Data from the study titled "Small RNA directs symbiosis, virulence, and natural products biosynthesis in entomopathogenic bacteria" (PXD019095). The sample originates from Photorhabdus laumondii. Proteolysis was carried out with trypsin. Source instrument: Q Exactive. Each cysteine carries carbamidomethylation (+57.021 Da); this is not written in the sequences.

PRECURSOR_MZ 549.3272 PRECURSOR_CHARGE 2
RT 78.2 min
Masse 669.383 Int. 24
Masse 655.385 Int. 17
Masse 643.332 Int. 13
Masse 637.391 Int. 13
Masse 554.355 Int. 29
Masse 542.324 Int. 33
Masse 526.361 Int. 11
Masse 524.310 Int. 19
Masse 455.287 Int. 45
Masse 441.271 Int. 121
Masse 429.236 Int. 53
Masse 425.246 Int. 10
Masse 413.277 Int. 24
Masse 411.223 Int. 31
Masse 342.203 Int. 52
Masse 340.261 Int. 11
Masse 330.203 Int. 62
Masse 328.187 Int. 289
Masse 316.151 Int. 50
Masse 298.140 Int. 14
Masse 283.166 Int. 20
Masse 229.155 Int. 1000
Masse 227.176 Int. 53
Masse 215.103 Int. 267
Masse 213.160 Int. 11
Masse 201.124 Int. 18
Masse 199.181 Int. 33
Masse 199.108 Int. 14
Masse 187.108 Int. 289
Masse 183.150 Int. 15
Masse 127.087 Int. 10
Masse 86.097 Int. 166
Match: VEVILM[+15.9949]IHK
Assignment confidence: toss-up
Alternative assignments: LLDLTPPTAR picked at isotope +1 [long shot]
Neutral mass: 1096.640 Da
Fragment matches (top candidate):
* 328.187 = b3
* 441.271 = b4
* 554.355 = b5
* 637.391 = b6-CH4SO
* 201.124 = a2
* 413.277 = a4
* 526.361 = a5
* 342.203 = int(EVI)
* 455.287 = int(EVIL)
* 86.097 = imm(L/I)